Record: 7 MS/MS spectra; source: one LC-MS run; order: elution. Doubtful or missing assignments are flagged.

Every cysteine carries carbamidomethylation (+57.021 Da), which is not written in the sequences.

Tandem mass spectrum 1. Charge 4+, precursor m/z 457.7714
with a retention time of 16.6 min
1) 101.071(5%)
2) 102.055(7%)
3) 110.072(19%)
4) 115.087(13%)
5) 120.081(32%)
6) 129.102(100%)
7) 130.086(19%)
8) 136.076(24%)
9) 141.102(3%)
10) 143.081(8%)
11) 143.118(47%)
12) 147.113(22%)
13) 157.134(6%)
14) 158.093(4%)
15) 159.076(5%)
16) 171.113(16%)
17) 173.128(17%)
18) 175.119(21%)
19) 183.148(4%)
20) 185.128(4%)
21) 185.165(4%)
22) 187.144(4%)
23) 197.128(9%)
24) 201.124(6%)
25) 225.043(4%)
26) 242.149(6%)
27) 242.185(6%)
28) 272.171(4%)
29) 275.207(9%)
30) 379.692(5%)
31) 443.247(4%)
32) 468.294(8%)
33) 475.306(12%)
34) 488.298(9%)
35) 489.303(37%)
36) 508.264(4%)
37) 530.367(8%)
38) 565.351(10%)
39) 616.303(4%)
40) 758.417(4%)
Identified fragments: y1 147.113 | y2 275.207 | y5 530.367 | b2 171.113 | b3 242.149 | y1-H2O 129.102 | y1-NH3 130.086 | a2 143.118 | Imm-E 102.055
Call: AVAASKERN[+0.9840]GLSLAALKK
Estimated probability: 0.90
Other candidates: none found
Explained intensity: 44%
Neutral mass: 1827.056 Da

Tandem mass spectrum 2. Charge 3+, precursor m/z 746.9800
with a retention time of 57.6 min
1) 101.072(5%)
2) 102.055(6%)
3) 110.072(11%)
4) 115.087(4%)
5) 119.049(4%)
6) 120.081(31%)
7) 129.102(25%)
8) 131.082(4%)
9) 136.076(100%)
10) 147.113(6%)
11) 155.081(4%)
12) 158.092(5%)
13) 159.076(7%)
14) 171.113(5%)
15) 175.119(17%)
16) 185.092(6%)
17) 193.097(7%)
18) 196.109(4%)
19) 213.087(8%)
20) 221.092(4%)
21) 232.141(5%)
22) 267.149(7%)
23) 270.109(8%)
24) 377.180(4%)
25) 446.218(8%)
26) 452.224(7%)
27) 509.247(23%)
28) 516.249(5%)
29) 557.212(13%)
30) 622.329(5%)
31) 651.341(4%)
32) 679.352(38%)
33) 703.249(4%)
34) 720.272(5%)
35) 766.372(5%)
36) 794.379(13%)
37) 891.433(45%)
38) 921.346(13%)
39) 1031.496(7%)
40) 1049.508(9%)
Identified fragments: y1 175.119 | y2 232.141 | y4 452.224 | y5 509.247 | y6 622.329 | y7 679.352 | y8 794.379 | y9 891.433 | y9(2+) 446.218 | y11 1049.508 | y1-NH3 158.092 | y11-H2O 1031.496 | y11-H2O(2+) 516.249 | int. GT-CO 131.082 | int. GT 159.076 | int. GL 171.113 | int. PD-CO 185.092 | int. GY-CO 193.097 | int. PD 213.087 | int. GY 221.092 | int. PDG 270.109 | Imm-Y 136.076
Call: [+42.0106]-MGM[+15.9949]GNNYSGGYGTPDGLGGYGR
Estimated probability: 0.50
Other candidates: [+42.0106]-M[+15.9949]GMGNNYSGGYGTPDGLGGYGR (confidence 0.40)
Localization is not certain.
Neutral mass: 2237.918 Da

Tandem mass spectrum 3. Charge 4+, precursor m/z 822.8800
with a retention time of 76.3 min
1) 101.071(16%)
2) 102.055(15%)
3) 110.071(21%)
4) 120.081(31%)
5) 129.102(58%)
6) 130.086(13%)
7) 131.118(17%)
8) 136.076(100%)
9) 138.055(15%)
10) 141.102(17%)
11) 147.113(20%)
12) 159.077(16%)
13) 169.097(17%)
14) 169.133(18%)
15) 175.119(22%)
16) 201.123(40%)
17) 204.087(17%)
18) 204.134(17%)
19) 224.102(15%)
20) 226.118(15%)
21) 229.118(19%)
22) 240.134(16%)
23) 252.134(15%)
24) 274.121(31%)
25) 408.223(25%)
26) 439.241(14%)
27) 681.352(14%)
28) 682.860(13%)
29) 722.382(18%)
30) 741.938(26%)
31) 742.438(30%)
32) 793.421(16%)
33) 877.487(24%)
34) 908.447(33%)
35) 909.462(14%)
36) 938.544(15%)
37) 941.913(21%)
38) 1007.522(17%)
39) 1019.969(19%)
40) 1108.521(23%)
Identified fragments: y1 147.113 | y2 204.134 | y4 408.223 | y7 722.382 | y8 793.421 | y9 908.447 | y10 1007.522 | b2 229.118 | y1-H2O 129.102 | y1-NH3 130.086 | a2 201.123 | Imm-Q 101.071 | Imm-E 102.055 | Imm-H 110.071 | Imm-F 120.081
Call: DLEKEQNCEEKN[+0.9840]HDLPATEVDASNIGFGK
Estimated probability: 0.25
Other candidates: DLEKEQN[+0.9840]CEEKNHDLPATEVDASNIGFGK (confidence 0.25); DLEKEQNCEEKNHDLPATEVDASNIGFGK selected as M+1 (confidence 0.20); DLEKEQ[+0.9840]NCEEKNHDLPATEVDASNIGFGK (confidence 0.15)
Neutral mass: 3287.491 Da

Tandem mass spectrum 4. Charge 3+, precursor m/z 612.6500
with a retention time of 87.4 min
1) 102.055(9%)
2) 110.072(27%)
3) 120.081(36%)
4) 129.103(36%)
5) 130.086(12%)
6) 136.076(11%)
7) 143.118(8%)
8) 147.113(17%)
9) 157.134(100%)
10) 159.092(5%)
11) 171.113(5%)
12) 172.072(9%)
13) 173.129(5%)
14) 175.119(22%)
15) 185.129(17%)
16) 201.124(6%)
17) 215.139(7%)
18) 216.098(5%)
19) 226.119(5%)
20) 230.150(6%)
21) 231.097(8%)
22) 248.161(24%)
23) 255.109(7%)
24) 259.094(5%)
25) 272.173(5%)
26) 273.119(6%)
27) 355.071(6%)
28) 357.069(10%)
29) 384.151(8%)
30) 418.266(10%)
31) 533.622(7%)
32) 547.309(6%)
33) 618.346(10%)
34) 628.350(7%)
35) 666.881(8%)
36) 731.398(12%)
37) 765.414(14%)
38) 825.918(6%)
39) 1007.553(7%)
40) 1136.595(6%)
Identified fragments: y1 147.113 | y2 248.161 | y4 418.266 | y5 547.309 | y6 618.346 | y7 765.414 | y9 1007.553 | y10 1136.595 | b2 185.129 | y1-H2O 129.103 | y1-NH3 130.086 | y2-H2O 230.150 | y4-NH3(2+) 201.124 | a2 157.134 | int. IG-CO 143.118 | int. IG 171.113 | int. IT 215.139 | int. TE 231.097 | Imm-E 102.055 | Imm-F 120.081
Call: AIGN[+0.9840]TELENKFAEGITK
Estimated probability: 0.85
Other candidates: AIGNTELENKFAEGITK selected as M+1 (confidence 0.10)
A deamidated peptide is hard to tell from a heavier isotope of the unmodified one.
Explained intensity: 66%
Neutral mass: 1834.928 Da

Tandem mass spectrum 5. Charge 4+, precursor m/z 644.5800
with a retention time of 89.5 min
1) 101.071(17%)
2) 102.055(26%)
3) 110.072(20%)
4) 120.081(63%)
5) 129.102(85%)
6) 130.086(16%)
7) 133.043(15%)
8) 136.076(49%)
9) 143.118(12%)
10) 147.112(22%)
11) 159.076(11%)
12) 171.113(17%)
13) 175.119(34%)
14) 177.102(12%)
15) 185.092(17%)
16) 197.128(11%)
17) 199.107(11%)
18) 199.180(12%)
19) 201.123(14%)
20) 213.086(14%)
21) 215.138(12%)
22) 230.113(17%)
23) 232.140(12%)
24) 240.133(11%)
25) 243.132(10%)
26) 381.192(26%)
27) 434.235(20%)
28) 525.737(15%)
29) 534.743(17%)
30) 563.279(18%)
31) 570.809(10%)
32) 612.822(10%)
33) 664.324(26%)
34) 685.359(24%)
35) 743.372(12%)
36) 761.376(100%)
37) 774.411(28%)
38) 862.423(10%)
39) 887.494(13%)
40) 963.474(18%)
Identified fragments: y1 175.119 | y4 434.235 | y5 563.279 | y6 664.324 | y7 761.376 | y7(2+) 381.192 | y8 862.423 | y9 963.474 | b10(2+) 570.809 | b12(2+) 685.359 | y7-H2O 743.372 | b11-NH3(2+) 612.822 | int. AS 159.076 | int. TP-CO 171.113 | int. PD-CO 185.092 | int. IT-H2O 197.128 | int. TP 199.107 | int. PD 213.086 | int. IT 215.138 | int. TQ 230.113 | int. IE 243.132 | Imm-Q 101.071 | Imm-E 102.055 | Imm-F 120.081
Call: KPDAKPENFITQIETTPTETASR selected as M+1
Estimated probability: 0.85
Other candidates: anything else (confidence 0.15)
Explained intensity: 60%
Neutral mass: 2574.291 Da (M+1 peak)

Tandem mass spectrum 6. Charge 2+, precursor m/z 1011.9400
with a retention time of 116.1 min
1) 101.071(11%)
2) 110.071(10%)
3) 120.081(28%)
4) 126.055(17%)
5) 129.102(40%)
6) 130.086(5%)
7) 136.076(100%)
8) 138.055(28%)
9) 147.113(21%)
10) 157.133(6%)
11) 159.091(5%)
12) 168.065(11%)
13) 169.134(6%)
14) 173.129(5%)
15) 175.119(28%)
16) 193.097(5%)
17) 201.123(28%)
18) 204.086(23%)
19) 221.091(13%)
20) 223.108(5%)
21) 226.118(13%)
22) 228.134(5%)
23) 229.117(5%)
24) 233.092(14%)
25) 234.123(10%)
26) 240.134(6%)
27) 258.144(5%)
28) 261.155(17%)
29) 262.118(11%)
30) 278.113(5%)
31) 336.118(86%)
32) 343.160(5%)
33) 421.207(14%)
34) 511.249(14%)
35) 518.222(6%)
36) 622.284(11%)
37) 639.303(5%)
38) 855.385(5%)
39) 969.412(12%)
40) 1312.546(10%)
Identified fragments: y1 147.113 | y2 261.155 | y4 511.249 | y5 639.303 | y7 855.385 | y8 969.412 | y11 1312.546 | b2 221.091 | b3 336.118 | y1-H2O 129.102 | y1-NH3 130.086 | y5-NH3 622.284 | a2 193.097 | int. DI-CO 201.123 | int. IN 228.134 | int. DI 229.117 | int. NF-CO 234.123 | int. NF 262.118 | int. YN 278.113 | int. DIN 343.160 | Imm-Q 101.071 | Imm-F 120.081 | Imm-Y 136.076
Call: YGDINFDDLNSEQSYNK selected as M+1
Estimated probability: 0.85
Other candidates: anything else (confidence 0.15)
Explained intensity: 69%
Neutral mass: 2021.865 Da (M+1 peak)

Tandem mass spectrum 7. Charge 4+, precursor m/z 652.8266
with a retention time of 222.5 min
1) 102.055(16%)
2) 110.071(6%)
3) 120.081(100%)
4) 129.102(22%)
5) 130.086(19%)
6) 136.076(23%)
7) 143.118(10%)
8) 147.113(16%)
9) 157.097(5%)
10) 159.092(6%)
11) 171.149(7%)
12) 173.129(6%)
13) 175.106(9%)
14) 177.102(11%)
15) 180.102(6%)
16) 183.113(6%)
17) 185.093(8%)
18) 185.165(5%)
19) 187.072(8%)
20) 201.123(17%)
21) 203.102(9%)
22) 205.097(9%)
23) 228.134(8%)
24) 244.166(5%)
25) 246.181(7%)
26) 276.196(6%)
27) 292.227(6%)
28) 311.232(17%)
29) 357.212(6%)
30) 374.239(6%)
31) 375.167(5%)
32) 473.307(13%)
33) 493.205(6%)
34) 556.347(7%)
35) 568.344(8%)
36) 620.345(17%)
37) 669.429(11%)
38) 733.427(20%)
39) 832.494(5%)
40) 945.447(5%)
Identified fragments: y1 147.113 | y2 246.181 | y3 374.239 | y4 473.307 | y5 620.345 | y6 733.427 | y7 832.494 | b2 203.102 | b8 945.447 | y1-H2O 129.102 | y1-NH3 130.086 | y3-NH3 357.212 | y5-CH4SO 556.347 | y6-CH4SO 669.429 | b2-H2O 185.093 | a2 175.106 | int. FG-CO 177.102 | int. GE 187.072 | int. FG 205.097 | int. VQ 228.134 | int. M[+15.9949]VQ 375.167 | Imm-E 102.055 | Imm-F 120.081 | Imm-Y 136.076
Call: TTEQDLKEYFSTFGEVLM[+15.9949]VQVK
Estimated probability: 0.90
Other candidates: none found
Explained intensity: 74%
Neutral mass: 2607.277 Da

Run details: The sample was prepared from Homo sapiens. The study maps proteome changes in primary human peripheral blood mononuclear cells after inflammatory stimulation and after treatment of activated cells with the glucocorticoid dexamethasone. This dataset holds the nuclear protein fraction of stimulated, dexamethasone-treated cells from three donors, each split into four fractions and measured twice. Enzymatic digestion was performed using trypsin. For these spectra the fragmentation method was HCD.